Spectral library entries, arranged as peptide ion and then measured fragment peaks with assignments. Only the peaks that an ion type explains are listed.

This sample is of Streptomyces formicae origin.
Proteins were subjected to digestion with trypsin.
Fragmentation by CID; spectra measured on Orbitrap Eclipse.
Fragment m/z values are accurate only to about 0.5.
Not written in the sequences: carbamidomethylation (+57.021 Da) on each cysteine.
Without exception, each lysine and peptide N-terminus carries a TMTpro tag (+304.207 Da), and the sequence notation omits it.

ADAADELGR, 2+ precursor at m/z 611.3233
345.19 300 y3
376.25 115 b1
474.25 932 y4
475.15 80 y4 isotope
491.26 626 b2
562.28 124 b3
589.34 95 y5
602.41 721 precursor-H2O 2+
633.38 71 b4
731.39 745 y7
732.42 69 y7 isotope
748.40 999 b5
846.40 119 y8
877.49 457 b6
990.52 134 b7
1047.53 108 b8
Confidence in the match: confident, 99%